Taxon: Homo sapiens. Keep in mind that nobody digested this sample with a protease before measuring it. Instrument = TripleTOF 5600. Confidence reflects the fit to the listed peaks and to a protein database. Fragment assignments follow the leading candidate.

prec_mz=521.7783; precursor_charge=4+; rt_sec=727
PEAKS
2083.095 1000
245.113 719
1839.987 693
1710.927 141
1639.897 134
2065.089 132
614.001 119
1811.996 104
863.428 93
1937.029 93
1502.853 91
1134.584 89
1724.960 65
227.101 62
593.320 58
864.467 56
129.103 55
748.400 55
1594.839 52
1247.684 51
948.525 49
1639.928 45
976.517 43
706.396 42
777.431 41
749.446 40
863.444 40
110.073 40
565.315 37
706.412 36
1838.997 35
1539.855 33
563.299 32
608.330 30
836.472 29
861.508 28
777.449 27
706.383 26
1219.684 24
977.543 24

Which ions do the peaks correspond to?
y2 at 245.113 | b6 at 748.400 | b7 at 863.444 | b8 at 976.517 | b10 at 1134.584 | b11 at 1247.684 | b13 at 1502.853 | b14 at 1639.897 | b15 at 1710.927 | b16 at 1839.987 | b16(3+) at 614.001 | b17 at 1937.029 | y2-H2O at 227.101 | a8 at 948.525 | a11 at 1219.684 | imm H at 110.073

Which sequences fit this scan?
DGKKRYDLSALVRHAEPE, near certain, 99%

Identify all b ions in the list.
b6, b7, b8, b10, b11, b13, b14, b15, b16 and b17.